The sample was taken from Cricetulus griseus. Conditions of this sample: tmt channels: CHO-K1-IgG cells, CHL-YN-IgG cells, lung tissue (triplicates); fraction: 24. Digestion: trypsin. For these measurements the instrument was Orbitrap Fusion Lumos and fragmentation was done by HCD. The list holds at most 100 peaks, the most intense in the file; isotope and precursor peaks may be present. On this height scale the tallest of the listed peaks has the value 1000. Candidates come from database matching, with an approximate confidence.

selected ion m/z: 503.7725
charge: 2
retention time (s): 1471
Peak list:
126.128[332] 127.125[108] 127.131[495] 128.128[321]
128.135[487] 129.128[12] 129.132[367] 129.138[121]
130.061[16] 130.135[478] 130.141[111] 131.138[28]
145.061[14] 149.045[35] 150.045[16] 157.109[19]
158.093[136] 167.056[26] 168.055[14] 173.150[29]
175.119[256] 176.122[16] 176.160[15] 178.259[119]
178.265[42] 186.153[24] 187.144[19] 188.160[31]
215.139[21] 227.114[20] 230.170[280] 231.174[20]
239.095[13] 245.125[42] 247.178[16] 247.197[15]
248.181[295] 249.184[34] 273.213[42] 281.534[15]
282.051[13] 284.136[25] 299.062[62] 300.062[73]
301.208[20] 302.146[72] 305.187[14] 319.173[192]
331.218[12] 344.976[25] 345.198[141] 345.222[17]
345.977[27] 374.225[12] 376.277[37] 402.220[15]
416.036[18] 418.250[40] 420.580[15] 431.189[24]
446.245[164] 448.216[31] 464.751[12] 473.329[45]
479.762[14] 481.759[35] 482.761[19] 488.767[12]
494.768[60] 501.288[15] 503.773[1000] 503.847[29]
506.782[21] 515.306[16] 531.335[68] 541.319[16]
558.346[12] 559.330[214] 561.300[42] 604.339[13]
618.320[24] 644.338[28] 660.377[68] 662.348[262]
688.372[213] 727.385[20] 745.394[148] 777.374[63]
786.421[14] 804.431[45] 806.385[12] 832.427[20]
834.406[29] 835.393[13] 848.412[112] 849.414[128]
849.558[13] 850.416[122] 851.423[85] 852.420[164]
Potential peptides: {"[TMT6plex]-DTLEGSR": "very strong"}
Modifications: a TMT 6/10/11-plex tag on the N-terminus
Elemental formula: C38[13C]4H72N11[15N]O16
Theoretical neutral mass: 1005.5294 Da
Mass error: +1.1 ppm
Matched intensity: 75%
Bonds covered: 6 of 6
Measured neutral mass: 1005.530 Da
Order taken from the database: none
Fragment matches: 126.128 tag reporter; 127.125 tag reporter; 127.131 tag reporter; 128.128 tag reporter; 128.135 tag reporter; 129.128 tag reporter; 129.132 tag reporter; 129.138 tag reporter; 130.135 tag reporter; 130.141 tag reporter; 131.138 tag reporter; 145.061 GS internal; 157.109 y(1)-H2O; 158.093 y(1)-NH3; 175.119 y(1); 176.122 y(1) isotope; 187.144 TL-CO internal; 215.139 TL internal; 230.170 tag ion; 231.174 tag ion isotope; 245.125 y(2)-NH3; 302.146 y(3)-NH3; 319.173 y(3); 345.198 b(1); 418.250 a(2); 431.189 y(4)-NH3; 446.245 b(2); 448.216 y(4); 494.768 p-H2O^2+; 503.773 p^2+; 531.335 a(3); 541.319 b(3)-H2O; 559.330 b(3); 561.300 y(5); 644.338 y(6)-H2O; 660.377 a(4); 662.348 y(6); 688.372 b(4); 727.385 b(5)-H2O; 745.394 b(5); 804.431 a(6); 832.427 b(6)